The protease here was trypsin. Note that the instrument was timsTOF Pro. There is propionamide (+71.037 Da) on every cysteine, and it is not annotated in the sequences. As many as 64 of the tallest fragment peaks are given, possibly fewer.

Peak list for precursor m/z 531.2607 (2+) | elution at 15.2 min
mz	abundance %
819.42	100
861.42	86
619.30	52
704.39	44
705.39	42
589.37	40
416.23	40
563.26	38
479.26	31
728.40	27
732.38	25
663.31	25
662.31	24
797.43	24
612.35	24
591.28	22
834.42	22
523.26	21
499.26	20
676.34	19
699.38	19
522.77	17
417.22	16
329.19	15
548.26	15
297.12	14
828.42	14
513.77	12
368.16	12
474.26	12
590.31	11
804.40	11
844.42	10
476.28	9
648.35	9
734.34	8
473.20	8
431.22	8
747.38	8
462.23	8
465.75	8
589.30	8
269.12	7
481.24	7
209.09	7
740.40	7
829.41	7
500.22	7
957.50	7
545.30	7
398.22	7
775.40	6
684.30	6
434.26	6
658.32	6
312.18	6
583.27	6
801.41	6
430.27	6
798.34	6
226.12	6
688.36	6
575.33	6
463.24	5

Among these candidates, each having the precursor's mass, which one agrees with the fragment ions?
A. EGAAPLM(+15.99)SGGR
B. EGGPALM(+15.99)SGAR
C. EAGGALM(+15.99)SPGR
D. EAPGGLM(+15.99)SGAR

Result: C, EAGGALM(+15.99)SPGR. The number of matched b and y ions is 1 for A, 1 for B, 8 for C and 3 for D.

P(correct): 0.99
Fragment matches: 297.12 b4-H2O, 329.19 y3, 368.16 b5-H2O, 398.22 y4-H2O, 416.23 y4, 431.22 y9++, 481.24 b6-H2O, 499.26 y5-CH4SO, 563.26 y5, 612.35 y6-CH4SO, 676.34 y6, 740.40 y8-CH4SO, 747.38 y7, 797.43 y9-CH4SO, 804.40 y8, 861.42 y9
Looks chimeric with: NKDDLTLSR/2 at m/z 531.29, with 473.20 b4, 476.28 y4, 589.37 y5, 704.39 y6, 819.42 y7